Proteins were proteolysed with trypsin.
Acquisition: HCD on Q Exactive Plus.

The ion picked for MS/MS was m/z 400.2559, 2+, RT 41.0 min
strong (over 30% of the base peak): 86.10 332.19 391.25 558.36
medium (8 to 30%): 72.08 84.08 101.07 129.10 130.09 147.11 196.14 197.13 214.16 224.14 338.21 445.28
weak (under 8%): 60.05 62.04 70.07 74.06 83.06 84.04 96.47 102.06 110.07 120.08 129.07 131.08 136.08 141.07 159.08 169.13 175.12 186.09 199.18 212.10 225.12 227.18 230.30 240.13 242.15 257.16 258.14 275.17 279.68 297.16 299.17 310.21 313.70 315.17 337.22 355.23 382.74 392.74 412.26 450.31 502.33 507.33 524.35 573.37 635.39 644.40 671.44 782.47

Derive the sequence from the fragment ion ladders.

The 2+ precursor at m/z 400.2559 corresponds to a neutral mass of 798.497 Da.

y series, reading in from the C-terminus, initial value water plus a proton (19.018):
y1 147.11: +128.09 = K
y2 275.17: +128.06 = Q
y3 332.19: +57.02 = G
y4 445.28: +113.09 = L/I
y5 558.36: +113.08 = L/I
y6 671.44: +113.08 = L/I
End of the y ladder to MH+: 128.06 = Q

For the b series, read from the N-terminus and start from a proton (1.007):
b2 242.15: +241.14 = a gap that fits L/I + Q (order open)
b3 355.23: +113.08 = L/I

It matches QILLGQK, which is 798.496 Da by calculation. These steps cannot tell L from I.

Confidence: high, 99%
Fragment matches:
147.11 y1+
275.17 y2+
332.19 y3+
445.28 y4+
558.36 y5+
279.68 y5++
671.44 y6+
242.15 b2+
355.23 b3+
129.10 y1-H2O+
130.09 y1-NH3+
257.16 y2-H2O+
258.14 y2-NH3+
315.17 y3-NH3+
224.14 b2-H2O+
225.12 b2-NH3+
337.22 b3-H2O+
338.21 b3-NH3+
450.31 b4-H2O+
507.33 b5-H2O+
635.39 b6-H2O+
101.07 a1+
214.16 a2+
391.25 precursor-H2O++
186.09 int. GQ
199.18 int. IL-CO
227.18 int. IL
299.17 int. LGQ
412.26 int. LLGQ
84.04 immonium Q-NH3
84.08 immonium K-NH3
86.10 immonium L/I